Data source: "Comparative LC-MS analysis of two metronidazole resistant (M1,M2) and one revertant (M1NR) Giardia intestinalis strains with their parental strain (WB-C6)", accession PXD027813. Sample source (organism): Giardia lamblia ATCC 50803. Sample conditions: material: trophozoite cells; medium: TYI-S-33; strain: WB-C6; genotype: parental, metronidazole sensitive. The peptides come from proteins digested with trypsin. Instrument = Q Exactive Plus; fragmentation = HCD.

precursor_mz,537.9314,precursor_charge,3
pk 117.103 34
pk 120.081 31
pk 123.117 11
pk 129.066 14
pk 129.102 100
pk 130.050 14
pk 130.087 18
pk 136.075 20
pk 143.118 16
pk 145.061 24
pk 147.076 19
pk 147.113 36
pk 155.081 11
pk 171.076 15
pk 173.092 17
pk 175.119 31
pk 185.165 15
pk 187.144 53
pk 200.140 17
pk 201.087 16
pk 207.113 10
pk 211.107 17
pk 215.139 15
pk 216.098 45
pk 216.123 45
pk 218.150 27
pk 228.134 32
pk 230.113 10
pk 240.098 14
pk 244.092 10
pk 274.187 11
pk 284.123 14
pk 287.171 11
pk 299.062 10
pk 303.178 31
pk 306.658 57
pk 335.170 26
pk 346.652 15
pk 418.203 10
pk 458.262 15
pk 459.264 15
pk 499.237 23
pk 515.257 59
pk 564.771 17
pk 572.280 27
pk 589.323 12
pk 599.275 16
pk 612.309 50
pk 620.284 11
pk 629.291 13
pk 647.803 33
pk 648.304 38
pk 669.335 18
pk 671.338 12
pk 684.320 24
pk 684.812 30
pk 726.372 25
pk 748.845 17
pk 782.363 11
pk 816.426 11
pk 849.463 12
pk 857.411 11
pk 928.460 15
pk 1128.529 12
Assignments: [(175.119, "y1"), (303.178, "y3"), (418.203, "y4"), (515.257, "y5"), (612.309, "y6"), (306.658, "y6++"), (215.139, "b2"), (187.144, "a2"), (244.092, "int DAG"), (284.123, "int PDA")]
Match: TLKPEME[+57.0215]NPPDAGR
P(correct): 0.15
Other candidates: TLKPEM[+57.0215]ENPPDAGR [0.10]; TLKPE[+57.0215]MENPPDAGR [0.10]; other [0.65]
Localization is not certain.